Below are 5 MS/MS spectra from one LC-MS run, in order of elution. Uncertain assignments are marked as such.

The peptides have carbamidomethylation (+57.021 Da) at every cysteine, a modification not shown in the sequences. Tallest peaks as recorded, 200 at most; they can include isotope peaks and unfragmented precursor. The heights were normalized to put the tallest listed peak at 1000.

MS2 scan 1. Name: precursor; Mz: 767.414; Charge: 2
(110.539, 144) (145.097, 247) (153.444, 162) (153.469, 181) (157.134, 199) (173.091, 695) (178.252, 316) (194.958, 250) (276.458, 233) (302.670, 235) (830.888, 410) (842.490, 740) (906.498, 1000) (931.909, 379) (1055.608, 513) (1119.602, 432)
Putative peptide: TALENVM[Oxidation]EGLITVK
Match probability: 60%
Fragment ions:
ion	m/z
a2	145.097
b2	173.091
y8	906.498
y10-64	1055.608
y10	1119.602

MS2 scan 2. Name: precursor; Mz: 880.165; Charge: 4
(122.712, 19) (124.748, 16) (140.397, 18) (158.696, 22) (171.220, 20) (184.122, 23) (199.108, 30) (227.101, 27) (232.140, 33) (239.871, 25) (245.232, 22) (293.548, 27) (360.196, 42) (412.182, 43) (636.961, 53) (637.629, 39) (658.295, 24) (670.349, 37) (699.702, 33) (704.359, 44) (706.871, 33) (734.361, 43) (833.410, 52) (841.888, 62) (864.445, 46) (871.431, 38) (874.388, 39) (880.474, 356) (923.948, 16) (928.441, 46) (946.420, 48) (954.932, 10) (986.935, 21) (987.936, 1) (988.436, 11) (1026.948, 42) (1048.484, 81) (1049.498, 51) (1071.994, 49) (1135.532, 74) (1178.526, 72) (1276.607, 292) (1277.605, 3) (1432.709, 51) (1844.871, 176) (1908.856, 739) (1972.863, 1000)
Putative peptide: YPTTQIEASGLDVGLPEGQM[Oxidation]GNSEVGHM[Oxidation]NIGAGR
Match probability: 90%
Fragment ions:
ion	m/z
internal PT	199.108
internal PE	227.101
y2	232.140
y4	360.196
internal PEGQ	412.182
y19^3	658.295
b6	704.359
y7	734.361
b7	833.410
y9-64	864.445
y8	871.431
y9	928.441
y19-64^2	954.932
y19^2	986.935
b10	1048.484
y21^2	1071.994
b12	1276.607
b12 isotope	1277.605
b14	1432.709
y19-64	1908.856
y19	1972.863

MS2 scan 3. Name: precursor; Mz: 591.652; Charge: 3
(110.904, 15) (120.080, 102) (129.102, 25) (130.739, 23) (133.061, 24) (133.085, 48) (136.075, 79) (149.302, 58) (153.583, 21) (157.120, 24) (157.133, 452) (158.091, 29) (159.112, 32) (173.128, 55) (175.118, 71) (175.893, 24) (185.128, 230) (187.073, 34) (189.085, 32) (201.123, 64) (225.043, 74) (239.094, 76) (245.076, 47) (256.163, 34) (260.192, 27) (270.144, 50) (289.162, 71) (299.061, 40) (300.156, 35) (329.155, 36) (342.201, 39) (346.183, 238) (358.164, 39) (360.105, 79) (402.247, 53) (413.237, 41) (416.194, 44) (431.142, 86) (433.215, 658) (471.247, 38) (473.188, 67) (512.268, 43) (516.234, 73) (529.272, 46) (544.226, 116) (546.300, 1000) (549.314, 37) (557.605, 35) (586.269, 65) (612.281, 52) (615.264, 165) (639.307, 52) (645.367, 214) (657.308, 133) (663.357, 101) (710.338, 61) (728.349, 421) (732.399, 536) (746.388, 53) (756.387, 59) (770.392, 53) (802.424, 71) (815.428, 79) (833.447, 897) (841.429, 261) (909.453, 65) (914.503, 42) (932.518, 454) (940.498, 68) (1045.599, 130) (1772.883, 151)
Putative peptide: AIADEDLLVTSVLSGNR
Match probability: 99%
Fragment ions:
ion	m/z
a2	157.133
y1-17	158.091
internal VT-28	173.128
y1	175.118
b2	185.128
internal AD	187.073
internal TS	189.085
internal VT	201.123
internal DE	245.076
b3	256.163
y2	289.162
internal IAD	300.156
y3-17	329.155
internal DLL	342.201
y3	346.183
internal DED	360.105
internal ADED	431.142
y4	433.215
internal EDLL	471.247
internal DEDL	473.188
y5-17	529.272
y5	546.300
b6	615.264
y6	645.367
b7-18	710.338
b7	728.349
y7	732.399
y8-18	815.428
y8	833.447
b8	841.429
y9-18	914.503
y9	932.518
b9	940.498
y10	1045.599

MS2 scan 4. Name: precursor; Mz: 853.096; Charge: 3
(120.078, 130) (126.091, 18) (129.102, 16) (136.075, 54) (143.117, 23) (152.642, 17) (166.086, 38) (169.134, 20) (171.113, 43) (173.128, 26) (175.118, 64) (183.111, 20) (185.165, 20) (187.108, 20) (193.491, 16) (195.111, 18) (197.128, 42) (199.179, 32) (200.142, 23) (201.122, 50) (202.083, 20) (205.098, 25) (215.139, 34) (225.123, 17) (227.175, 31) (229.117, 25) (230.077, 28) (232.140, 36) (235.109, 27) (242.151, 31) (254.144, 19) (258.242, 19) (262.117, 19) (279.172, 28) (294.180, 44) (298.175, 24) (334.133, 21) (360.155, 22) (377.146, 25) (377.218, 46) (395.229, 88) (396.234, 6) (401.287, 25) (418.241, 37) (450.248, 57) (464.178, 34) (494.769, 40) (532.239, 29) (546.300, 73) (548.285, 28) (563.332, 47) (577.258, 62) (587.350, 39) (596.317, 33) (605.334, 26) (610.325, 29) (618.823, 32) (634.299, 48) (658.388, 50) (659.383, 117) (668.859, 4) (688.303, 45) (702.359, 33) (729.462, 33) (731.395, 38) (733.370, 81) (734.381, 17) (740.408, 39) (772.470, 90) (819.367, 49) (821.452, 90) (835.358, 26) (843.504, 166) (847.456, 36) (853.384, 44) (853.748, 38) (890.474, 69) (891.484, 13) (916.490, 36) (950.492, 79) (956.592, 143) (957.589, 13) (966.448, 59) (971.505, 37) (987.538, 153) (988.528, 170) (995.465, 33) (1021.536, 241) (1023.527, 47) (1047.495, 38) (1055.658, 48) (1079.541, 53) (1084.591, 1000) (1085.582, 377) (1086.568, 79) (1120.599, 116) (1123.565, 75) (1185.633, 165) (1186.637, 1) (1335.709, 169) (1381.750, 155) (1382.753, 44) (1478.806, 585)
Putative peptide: [Acetyl]-AMNFKVFDNSQLVAEYAADIIR
Match probability: 98%
Fragment ions:
ion	m/z
imm. Y	136.075
y1	175.118
y5^2	294.180
y3	401.287
y5	587.350
b5	634.299
y6	658.388
b6	733.370
y7	821.452
y8	950.492
b8	995.465
y9	1021.536
y10	1120.599

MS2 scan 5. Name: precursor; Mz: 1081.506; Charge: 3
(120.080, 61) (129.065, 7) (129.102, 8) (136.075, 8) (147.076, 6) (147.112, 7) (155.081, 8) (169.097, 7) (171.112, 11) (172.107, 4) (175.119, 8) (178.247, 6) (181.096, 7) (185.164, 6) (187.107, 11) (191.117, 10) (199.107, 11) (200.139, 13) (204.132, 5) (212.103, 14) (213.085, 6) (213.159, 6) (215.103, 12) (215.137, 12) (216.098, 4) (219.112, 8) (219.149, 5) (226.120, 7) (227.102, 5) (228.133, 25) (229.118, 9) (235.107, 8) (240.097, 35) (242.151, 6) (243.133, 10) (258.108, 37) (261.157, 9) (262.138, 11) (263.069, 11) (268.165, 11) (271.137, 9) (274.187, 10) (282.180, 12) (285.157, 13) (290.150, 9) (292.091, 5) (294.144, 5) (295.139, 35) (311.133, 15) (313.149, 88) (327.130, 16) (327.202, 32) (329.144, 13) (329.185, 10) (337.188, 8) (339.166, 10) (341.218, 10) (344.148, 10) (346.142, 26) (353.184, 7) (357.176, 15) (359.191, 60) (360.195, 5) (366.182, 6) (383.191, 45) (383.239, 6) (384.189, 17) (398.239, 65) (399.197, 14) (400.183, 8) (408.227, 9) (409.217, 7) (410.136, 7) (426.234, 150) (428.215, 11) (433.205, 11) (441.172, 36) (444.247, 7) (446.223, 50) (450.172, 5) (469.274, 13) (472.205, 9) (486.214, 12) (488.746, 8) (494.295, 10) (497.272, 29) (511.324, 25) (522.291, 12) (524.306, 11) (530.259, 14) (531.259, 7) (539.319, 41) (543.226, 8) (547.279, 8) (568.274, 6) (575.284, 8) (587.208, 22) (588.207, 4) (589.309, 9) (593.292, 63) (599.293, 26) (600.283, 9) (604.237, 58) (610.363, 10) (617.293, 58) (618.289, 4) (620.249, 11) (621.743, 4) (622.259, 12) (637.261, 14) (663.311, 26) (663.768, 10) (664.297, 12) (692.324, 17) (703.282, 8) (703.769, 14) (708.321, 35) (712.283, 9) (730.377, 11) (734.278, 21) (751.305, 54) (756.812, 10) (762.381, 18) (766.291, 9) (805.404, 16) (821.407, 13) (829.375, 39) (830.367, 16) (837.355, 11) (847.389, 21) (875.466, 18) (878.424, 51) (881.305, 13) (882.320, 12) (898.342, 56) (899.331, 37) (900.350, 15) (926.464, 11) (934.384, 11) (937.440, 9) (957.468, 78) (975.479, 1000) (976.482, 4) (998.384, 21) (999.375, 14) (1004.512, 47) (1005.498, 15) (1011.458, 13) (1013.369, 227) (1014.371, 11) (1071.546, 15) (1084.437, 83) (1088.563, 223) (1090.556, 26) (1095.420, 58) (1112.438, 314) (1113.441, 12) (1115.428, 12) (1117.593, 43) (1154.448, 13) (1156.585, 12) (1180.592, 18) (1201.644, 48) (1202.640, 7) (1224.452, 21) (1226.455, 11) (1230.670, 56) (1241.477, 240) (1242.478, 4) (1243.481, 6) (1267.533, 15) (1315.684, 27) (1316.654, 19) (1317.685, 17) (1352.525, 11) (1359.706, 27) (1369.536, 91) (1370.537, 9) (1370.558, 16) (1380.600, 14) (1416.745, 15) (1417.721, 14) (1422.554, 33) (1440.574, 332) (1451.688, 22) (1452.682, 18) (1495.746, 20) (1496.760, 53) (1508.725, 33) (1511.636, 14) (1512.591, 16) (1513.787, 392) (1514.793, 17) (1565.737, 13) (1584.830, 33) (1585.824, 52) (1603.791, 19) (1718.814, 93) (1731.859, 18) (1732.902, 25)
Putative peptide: NPDNYFM[Oxidation]DVEQAAFAPTNIIPGLDFSPDK
Match probability: 99%
Fragment ions:
ion	m/z
imm. F	120.080
y1-18	129.102
imm. Y	136.075
y1	147.112
internal PG	155.081
internal AP	169.097
internal GL	171.112
internal PT-18	181.096
internal AF-28	191.117
internal PT	199.107
internal NI-28	200.139
b2	212.103
internal PD	213.085
y4-17^2	215.103
internal TN	216.098
internal AF	219.112
internal NI	228.133
internal VE	229.118
internal FS	235.107
internal EQ-18	240.097
internal EQ	258.108
y2	262.138
internal M[Oxidation]D	263.069
internal IPG	268.165
internal QAA	271.137
internal AAF	290.150
internal PTN-18	295.139
internal EQA-18	311.133
internal PTN	313.149
b3	327.130
internal EQA	329.144
internal VEQ-18	339.166
internal NII	341.218
internal DVE	344.148
internal VEQ	357.176
y3	359.191
y3 isotope	360.195
internal PGLD	383.191
internal APTN	384.189
internal EQAA	400.183
internal FM[Oxidation]D	410.136
internal PTNI	426.234
y4-18	428.215
internal GLDF	433.205
b4	441.172
y4	446.223
internal DVEQ	472.205
internal PGLDF	530.259
internal PGLDF isotope	531.259
internal PTNII	539.319
y5-18	575.284
b5-17	587.208
b5-17 isotope	588.207
y5	593.292
b5	604.237
internal PGLDFS	617.293
internal PDNYF	637.261
y6	708.321
b6-17	734.278
b6	751.305
y7	821.407
y8	878.424
b7-17	881.305
b7	898.342
y9-18	957.468
y9	975.479
y9 isotope	976.482
b8	1013.369
b8 isotope	1014.371
y10-17	1071.546
a9	1084.437
y10	1088.563
b9-17	1095.420
b9	1112.438
b9 isotope	1113.441
y11	1201.644
y11 isotope	1202.640
b10-17	1224.452
b10	1241.477
b10 isotope	1242.478
b10 2nd isotope	1243.481
y12	1315.684
b11	1369.536
b11 isotope	1370.537
y13	1416.745
b12-18	1422.554
b12	1440.574
y14-17	1496.760
y14	1513.787
y14 isotope	1514.793
y15	1584.830
y15 isotope	1585.824
Probably co-isolated: VDMVDDEELLELVEMEVR, 2+, precursor 1082.01. Ions: y1 175.119, y2 274.187, b3 346.142, y5 663.311, y6 762.381, y7 875.466, y8 1004.512, y9 1117.593, y10 1230.670, y13 1603.791, y14 1718.814

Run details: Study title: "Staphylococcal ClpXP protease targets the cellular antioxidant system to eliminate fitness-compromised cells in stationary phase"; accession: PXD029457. organism=Staphylococcus aureus. The study asks how Staphylococcus aureus maintains population fitness in stationary phase after growth with excess glucose, proposing that acetate-induced protein damage triggers ClpXP-dependent cell death by degrading antioxidant capacity. Proteomes of a clpP mutant and wild type were compared in stationary phase, with three biological replicates per group. Cleaved with trypsin. The instrument used was Orbitrap Fusion Lumos.